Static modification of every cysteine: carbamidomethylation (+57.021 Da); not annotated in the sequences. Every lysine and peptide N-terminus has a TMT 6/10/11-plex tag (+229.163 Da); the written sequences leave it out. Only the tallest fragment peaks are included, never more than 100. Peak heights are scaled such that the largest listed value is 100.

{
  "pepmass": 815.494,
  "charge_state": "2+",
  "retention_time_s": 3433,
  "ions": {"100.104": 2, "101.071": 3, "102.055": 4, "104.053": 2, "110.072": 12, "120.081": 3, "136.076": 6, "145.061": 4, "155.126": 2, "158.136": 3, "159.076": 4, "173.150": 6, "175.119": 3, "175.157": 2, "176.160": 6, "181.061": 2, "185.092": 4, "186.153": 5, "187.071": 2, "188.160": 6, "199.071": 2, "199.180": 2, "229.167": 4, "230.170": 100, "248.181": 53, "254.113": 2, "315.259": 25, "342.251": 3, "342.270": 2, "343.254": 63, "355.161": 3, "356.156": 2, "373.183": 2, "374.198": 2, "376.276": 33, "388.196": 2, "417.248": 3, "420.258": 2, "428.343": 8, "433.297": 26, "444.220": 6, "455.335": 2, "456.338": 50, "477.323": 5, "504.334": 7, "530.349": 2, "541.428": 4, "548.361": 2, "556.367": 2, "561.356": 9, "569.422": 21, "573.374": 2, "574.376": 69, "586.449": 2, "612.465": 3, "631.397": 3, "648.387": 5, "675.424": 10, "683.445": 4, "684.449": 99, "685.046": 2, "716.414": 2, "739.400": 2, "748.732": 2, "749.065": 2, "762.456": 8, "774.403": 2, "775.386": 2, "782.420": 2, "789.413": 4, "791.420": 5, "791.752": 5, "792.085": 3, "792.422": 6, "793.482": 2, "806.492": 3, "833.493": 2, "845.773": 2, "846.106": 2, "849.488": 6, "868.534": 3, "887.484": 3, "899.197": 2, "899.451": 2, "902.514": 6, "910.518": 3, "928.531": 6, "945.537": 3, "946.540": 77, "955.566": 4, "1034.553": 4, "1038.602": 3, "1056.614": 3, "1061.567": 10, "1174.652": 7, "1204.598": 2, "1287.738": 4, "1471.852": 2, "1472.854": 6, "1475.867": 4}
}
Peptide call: LLLDPSSTPTK
Probability: 0.99
PTMs: only the fixed ones; Chemical formula: C68[13C]8H130N14[15N]2O22; Theoretical neutral mass: 1628.9755 Da; Intensity explained: 67%; Bond coverage: 10 of 10; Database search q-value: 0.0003; Protein's organism: Mus musculus
Annotated peaks: internal PS = 185.092, cleaved tag = 230.170, a1 = 315.259, b1 = 343.254, y1 = 376.276, a2 = 428.343, b2 = 456.338, y2 = 477.323, a3 = 541.428, y3-18 = 556.367, b3 = 569.422, y3 = 574.376, y4 = 675.424, b4 = 684.449, y5 = 762.456, precursor-18^2 = 806.492, y6 = 849.488, b6 = 868.534, y7-18 = 928.531, y7 = 946.540, b7 = 955.566, b8-18 = 1038.602, b8 = 1056.614, y8 = 1061.567, y9 = 1174.652, y10 = 1287.738

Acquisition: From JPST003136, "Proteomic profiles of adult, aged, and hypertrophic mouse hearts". Species of origin: Mus musculus. Conditions of this sample: strain: C57BL/6J; material: heart left ventricle. The peptides come from proteins digested with trypsin. The peptide ions were fragmented by HCD; the mass spectrometer was Q Exactive.